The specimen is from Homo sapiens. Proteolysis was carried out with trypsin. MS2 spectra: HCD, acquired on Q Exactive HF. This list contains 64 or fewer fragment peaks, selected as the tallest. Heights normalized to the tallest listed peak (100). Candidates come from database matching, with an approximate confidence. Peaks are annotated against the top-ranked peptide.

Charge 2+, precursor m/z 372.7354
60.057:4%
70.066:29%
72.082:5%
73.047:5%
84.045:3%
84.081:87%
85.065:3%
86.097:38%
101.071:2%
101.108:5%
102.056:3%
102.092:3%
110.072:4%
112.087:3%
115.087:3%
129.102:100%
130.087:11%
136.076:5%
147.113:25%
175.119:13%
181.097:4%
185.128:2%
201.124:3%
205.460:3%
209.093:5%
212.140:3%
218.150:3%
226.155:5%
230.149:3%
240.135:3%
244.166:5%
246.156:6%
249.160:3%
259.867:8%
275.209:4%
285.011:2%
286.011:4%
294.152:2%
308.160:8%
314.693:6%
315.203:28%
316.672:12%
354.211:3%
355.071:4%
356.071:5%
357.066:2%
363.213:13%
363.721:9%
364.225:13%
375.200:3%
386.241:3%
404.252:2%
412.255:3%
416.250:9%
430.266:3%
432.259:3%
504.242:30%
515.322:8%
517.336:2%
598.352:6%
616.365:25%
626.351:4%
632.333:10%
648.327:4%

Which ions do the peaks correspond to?
147.11 (y1 +K), 218.15 (y2 +A), 315.20 (y3 +P), 416.25 (y4 +T), 515.32 (y5 +V), 616.37 (y6 +T), 230.15 (b2 +KT), 430.27 (b4 +VT), 598.35 (b6 +PA), 129.10 (y1-18), 130.09 (y1-17), 201.12 (y2-17), 249.16 (y5-18^2), 212.14 (b2-18), 412.26 (b4-18), 101.11 (a1), 364.23 (precursor-17^2), 70.07 (P immonium), 72.08 (V immonium), 84.08 (K-17 immonium)

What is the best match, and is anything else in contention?
KTVTPAK, probability 99%

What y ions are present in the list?
y1, y2, y3, y4, y5 and y6.

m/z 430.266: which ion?
m/z 430.266 represents b4, namely the first 4 residues (KTVT), charge 1+.

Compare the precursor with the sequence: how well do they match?
With a calculated m/z of 372.7343, the error comes to +2.8 ppm.

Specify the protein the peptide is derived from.
Nucleolin (NCL, P19338), residues 96 to 102.